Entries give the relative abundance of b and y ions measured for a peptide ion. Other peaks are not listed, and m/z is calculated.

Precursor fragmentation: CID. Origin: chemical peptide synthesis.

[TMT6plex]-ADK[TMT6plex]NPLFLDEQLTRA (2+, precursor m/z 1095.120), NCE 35
416.234=8 "b2"
416.712=1 "y7(2+)"
460.288=1 "y4"
588.346=7 "y5"
622.874=2 "b7(2+)"
679.416=2 "b8(2+)"
717.389=47 "y6"
736.929=5 "b9(2+)"
773.492=7 "b3"
801.451=4 "b10(2+)"
832.416=8 "y7"
865.480=8 "b11(2+)"
887.535=100 "b4"
922.022=3 "b12(2+)"
945.020=5 "y14(2+)"
945.500=10 "y8"
972.546=4 "b13(2+)"
984.588=4 "b5"
1050.596=28 "b14(2+)"
1097.672=2 "b6"
1205.652=2 "y10"
1244.740=7 "b7"
1302.705=21 "y11"
1357.824=4 "b8"
1416.748=4 "y12"
1472.851=41 "b9"
1601.894=6 "b10"
1774.006=6 "y13"
1843.037=1 "b12"
1889.033=2 "y14"

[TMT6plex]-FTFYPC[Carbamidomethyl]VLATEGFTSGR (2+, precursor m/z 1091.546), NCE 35
377.239=9 "b1"
420.220=1 "y4"
478.286=14 "b2"
624.310=17 "y6"
625.355=37 "b3"
753.353=4 "y7"
788.418=47 "b4"
854.400=7 "y8"
885.471=2 "b5"
925.437=11 "y9"
1038.521=14 "y10"
1045.501=7 "b6"
1137.590=4 "y11"
1144.570=9 "b7"
1257.654=9 "b8"
1297.620=5 "y12"
1328.691=8 "b9"
1394.673=100 "y13"
1429.739=3 "b10"
1557.737=23 "y14"
1558.781=21 "b11"
1704.805=10 "y15"
1762.871=2 "b13"
1805.853=14 "y16"

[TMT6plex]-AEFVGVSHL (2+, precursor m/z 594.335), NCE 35
269.161=25 "y2"
301.207=3 "b1"
356.193=26 "y3"
430.250=9 "b2"
455.261=4 "y4"
512.283=10 "y5"
528.787=65 "b8(2+)"
577.318=14 "b3"
611.351=2 "y6"
676.387=26 "b4"
733.408=36 "b5"
758.420=5 "y7"
832.477=86 "b6"
887.462=2 "y8"
919.509=100 "b7"

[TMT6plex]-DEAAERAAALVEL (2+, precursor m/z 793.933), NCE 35
345.197=8 "b1"
451.232=5 "b6(2+)"
473.297=1 "y4"
474.240=7 "b2"
486.751=2 "b7(2+)"
522.270=5 "b8(2+)"
544.334=4 "y5"
545.277=4 "b3"
557.788=19 "b9(2+)"
614.330=51 "b10(2+)"
615.371=2 "y6"
616.314=6 "b4"
663.864=65 "b11(2+)"
728.386=100 "b12(2+)"
745.357=10 "b5"
842.509=9 "y8"
901.458=2 "b6"
971.552=2 "y9"
972.495=2 "b7"
1042.589=4 "y10"
1043.532=4 "b8"
1113.626=11 "y11"
1114.569=8 "b9"
1227.653=8 "b10"
1242.669=9 "y12"
1326.721=5 "b11"